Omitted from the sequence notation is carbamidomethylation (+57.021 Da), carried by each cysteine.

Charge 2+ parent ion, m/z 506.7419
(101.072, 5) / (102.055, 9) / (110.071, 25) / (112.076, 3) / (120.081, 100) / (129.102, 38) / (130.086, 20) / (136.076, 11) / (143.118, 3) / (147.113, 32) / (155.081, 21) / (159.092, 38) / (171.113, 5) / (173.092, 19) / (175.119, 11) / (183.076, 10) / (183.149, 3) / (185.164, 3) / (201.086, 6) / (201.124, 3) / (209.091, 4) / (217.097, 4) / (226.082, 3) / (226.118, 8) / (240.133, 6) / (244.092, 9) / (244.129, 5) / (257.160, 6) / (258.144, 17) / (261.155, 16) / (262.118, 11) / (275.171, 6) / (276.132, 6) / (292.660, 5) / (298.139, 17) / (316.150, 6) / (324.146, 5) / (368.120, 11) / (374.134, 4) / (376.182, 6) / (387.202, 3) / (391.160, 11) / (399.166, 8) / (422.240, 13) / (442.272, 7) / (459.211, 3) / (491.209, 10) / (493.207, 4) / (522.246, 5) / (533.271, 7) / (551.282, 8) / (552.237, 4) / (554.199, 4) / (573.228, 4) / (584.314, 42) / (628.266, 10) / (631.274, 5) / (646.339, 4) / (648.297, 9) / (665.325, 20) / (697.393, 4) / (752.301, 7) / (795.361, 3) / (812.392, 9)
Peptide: EAFNEFQK
Confidence in the match: 99%
Other contenders: -
Mods: none | Bonds covered: 6 of 7 | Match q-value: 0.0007 | Taxon: Homo sapiens | Measured neutral mass: 1011.469 Da | Order not shown by the fragments: E1-A2
Assignments:
101.072  Imm-Q
102.055  a1
120.081  Imm-F
129.102  y1-H2O
130.086  y1-NH3
147.113  y1
173.092  a2
183.076  b2-H2O
201.086  b2
226.082  internal-NE-H2O
244.092  internal-NE
257.160  y2-H2O
258.144  y2-NH3
262.118  internal-FN
275.171  y2
276.132  internal-FQ
391.160  internal-FNE
422.240  y3
533.271  y4-H2O
551.282  y4
573.228  b5-H2O
648.297  y5-NH3
665.325  y5
795.361  y6-NH3
812.392  y6

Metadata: The sample derives from Homo sapiens. Sample conditions: strain: VCaP; material: prostate cancer cell line. The protein sample was treated with trypsin for digestion. The instrument in this experiment was Q Exactive Plus; ions were fragmented by HCD.